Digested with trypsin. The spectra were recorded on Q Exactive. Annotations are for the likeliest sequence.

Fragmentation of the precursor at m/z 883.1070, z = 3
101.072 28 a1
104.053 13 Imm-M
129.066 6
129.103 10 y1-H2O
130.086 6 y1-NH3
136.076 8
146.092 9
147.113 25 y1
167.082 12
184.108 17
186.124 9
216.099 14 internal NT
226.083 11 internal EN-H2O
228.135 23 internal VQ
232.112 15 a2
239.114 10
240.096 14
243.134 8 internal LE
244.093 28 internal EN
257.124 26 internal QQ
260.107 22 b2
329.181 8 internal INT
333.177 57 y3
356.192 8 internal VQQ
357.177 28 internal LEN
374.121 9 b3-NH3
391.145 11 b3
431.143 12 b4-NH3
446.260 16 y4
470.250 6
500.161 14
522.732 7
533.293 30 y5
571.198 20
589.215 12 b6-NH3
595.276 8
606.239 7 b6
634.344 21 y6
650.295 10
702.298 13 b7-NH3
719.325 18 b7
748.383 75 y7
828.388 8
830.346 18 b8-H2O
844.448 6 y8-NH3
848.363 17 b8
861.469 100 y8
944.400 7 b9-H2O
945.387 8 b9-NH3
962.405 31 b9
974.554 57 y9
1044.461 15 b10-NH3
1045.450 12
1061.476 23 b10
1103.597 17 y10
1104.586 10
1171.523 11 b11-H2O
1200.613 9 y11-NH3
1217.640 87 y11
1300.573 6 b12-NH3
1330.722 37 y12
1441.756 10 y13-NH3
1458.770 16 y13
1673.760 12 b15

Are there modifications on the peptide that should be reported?
The answer is no.

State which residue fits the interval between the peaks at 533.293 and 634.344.
Between the peaks lies a gap of 101.051, matching threonine (T), for which the residue mass is 101.048.

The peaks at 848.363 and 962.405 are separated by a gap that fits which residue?
With a residue mass of 114.043, asparagine (N) matches the gap of 114.042.

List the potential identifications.
1. QMMGSALENVQQLNEIINTSIGEK (very high)